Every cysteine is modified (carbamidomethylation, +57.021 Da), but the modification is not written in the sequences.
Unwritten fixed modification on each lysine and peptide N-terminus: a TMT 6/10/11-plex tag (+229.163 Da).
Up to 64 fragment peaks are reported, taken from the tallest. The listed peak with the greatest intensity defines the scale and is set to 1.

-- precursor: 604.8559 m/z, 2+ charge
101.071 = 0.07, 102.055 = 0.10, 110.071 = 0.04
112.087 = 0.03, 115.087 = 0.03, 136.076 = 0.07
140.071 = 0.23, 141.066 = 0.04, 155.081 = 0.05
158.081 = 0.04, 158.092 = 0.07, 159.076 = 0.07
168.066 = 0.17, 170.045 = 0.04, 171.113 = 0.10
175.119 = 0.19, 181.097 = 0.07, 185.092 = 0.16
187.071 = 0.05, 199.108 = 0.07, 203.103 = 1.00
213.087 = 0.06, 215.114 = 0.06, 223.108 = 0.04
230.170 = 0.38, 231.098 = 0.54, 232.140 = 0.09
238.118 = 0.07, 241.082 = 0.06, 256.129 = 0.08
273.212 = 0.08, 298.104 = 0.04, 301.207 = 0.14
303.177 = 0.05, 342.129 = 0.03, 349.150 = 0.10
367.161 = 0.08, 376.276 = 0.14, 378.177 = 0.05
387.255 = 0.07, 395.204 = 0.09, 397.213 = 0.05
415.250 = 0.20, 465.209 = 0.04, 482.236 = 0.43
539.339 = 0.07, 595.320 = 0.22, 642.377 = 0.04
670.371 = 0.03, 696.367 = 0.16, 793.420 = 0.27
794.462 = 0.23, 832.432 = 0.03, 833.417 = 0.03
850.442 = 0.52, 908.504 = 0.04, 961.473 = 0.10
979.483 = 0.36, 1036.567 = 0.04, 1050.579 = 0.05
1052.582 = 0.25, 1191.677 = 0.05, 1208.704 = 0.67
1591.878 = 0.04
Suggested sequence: ANPGTYK [strong, 85%] or something else [very weak, 15%]
Molecular formula: C49[13C]8H91N11[15N]2O15; Calculated monoisotopic mass: 1207.6967 Da; Precursor mass error: +0.5 ppm; Bonds covered: 4 of 6; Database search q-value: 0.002; Protein match: BOS complex subunit NOMO3 (NOMO3, P69849)
Annotation:
101.071 = 0.07 <?>, 102.055 = 0.10 <?>, 110.071 = 0.04 <?>
112.087 = 0.03 <?>, 115.087 = 0.03 <?>, 136.076 = 0.07 <imm Y>
140.071 = 0.23 <?>, 141.066 = 0.04 <?>, 155.081 = 0.05 <?>
158.081 = 0.04 <?>, 158.092 = 0.07 <?>, 159.076 = 0.07 <?>
168.066 = 0.17 <?>, 170.045 = 0.04 <?>, 171.113 = 0.10 <?>
175.119 = 0.19 <?>, 181.097 = 0.07 <?>, 185.092 = 0.16 <?>
187.071 = 0.05 <?>, 199.108 = 0.07 <?>, 203.103 = 1.00 <?>
213.087 = 0.06 <?>, 215.114 = 0.06 <?>, 223.108 = 0.04 <?>
230.170 = 0.38 <cleaved tag>, 231.098 = 0.54 <?>, 232.140 = 0.09 <?>
238.118 = 0.07 <?>, 241.082 = 0.06 <?>, 256.129 = 0.08 <?>
273.212 = 0.08 <a1>, 298.104 = 0.04 <?>, 301.207 = 0.14 <b1>
303.177 = 0.05 <?>, 342.129 = 0.03 <?>, 349.150 = 0.10 <?>
367.161 = 0.08 <?>, 376.276 = 0.14 <y1>, 378.177 = 0.05 <?>
387.255 = 0.07 <a2>, 395.204 = 0.09 <?>, 397.213 = 0.05 <?>
415.250 = 0.20 <b2>, 465.209 = 0.04 <?>, 482.236 = 0.43 <?>
539.339 = 0.07 <y2>, 595.320 = 0.22 <?>, 642.377 = 0.04 <a5>
670.371 = 0.03 <b5>, 696.367 = 0.16 <?>, 793.420 = 0.27 <?>
794.462 = 0.23 <y5>, 832.432 = 0.03 <?>, 833.417 = 0.03 <?>
850.442 = 0.52 <?>, 908.504 = 0.04 <y6>, 961.473 = 0.10 <?>
979.483 = 0.36 <?>, 1036.567 = 0.04 <?>, 1050.579 = 0.05 <?>
1052.582 = 0.25 <?>, 1191.677 = 0.05 <?>, 1208.704 = 0.67 <parent>
1591.878 = 0.04 <?>

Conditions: The analysed material came from Homo sapiens. Conditions of this sample: material: esophageal biopsy; multiplexed: Barrett's esophagus, paired adjacent normal and non-Barrett's control biopsies. Protease for the digest: trypsin. Tandem mass spectra were obtained on Q Exactive HF-X. Note that fragments of known charge are reported as if singly charged.